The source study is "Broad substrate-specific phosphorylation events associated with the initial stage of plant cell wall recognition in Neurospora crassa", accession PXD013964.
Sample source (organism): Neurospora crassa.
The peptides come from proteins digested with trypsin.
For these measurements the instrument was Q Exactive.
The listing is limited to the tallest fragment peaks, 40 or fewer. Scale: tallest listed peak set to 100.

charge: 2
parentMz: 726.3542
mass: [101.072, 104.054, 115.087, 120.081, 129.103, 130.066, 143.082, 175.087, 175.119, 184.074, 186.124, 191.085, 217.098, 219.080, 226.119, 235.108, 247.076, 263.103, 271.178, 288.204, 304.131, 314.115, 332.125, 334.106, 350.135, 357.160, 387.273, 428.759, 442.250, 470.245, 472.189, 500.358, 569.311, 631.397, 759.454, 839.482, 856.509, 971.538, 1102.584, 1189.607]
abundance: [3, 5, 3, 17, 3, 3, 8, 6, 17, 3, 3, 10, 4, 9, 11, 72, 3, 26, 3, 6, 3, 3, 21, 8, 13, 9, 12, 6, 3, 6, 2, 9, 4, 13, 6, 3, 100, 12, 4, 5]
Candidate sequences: {"DFSMDPQMIVIR": "confident"}
PTMs: none
Chemical formula: C63H102N16O19S2
Matched intensity: 91%
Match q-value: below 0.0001
Species: Neurospora crassa
Precursor neutral mass: 1450.694 Da
Residues whose order the peaks leave open: D1-F2
Interpreted peaks: {"101.072": "imm(Q)", "104.054": "imm(M)", "120.081": "imm(F)", "175.119": "y1", "191.085": "SM-28 internal", "219.080": "SM internal", "226.119": "PQ internal", "235.108": "a2", "247.076": "MD internal", "263.103": "b2", "271.178": "y2-17", "288.204": "y2", "332.125": "b3-18", "334.106": "SMD internal", "350.135": "b3", "357.160": "PQM internal", "387.273": "y3", "428.759": "y7(2+)", "470.245": "PQMI internal", "472.189": "MDPQ internal", "500.358": "y4", "569.311": "PQMIV internal", "631.397": "y5", "759.454": "y6", "839.482": "y7-17", "856.509": "y7", "971.538": "y8", "1102.584": "y9", "1189.607": "y10"}